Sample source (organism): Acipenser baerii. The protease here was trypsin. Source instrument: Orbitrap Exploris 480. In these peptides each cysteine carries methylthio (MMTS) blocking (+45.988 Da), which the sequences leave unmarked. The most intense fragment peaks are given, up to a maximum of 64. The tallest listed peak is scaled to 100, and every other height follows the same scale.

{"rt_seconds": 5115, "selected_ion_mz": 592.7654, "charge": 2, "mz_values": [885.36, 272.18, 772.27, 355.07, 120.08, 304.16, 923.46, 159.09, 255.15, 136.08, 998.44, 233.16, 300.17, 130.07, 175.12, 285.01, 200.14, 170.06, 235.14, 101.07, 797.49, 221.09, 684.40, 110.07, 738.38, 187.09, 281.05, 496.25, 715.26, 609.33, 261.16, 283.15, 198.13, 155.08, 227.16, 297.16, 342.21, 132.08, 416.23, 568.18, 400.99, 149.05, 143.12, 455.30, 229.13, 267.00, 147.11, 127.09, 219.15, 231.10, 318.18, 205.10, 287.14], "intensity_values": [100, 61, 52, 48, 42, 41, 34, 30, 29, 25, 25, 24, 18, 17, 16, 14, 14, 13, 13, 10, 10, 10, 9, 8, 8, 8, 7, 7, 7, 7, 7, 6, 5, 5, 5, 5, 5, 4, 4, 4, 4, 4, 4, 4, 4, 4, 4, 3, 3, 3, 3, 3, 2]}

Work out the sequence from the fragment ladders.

Given a precursor m/z of 592.7654 and a charge of 2+, the neutral mass equals 1183.516 Da.

y series, C-terminal residue first, counted from water plus a proton (19.018):
y1 175.12: +156.10 = R
y2 304.16: +129.04 = E
y4 568.18: +264.02 = a gap that fits C(+45.99) + D (order open)
y5 715.26: +147.08 = F
y6 772.27: +57.01 = G
y7 885.36: +113.09 = L/I
y8 998.44: +113.08 = L/I
Intact peptide (MH+) less the final y ion: 186.08 = W

That gives WLLGF(264.02 Da)ER; these steps do not settle the rest. Any L could be I.

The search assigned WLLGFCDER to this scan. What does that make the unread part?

264.02: C[Methylthio]D, 264.024 by calculation
The whole peptide comes to 1183.515 Da, against 1183.516 measured.

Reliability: 0.99
Ions assigned:
y1 +R 175.12
y2 +E 304.16
y4 +CD 568.18
y5 +F 715.26
y6 +G 772.27
y7 +L 885.36
y8 +L 998.44
b2 +WL 300.17
a2 272.18
internal GF 205.10
internal LGF 318.18
immonium F 120.08
immonium W 159.09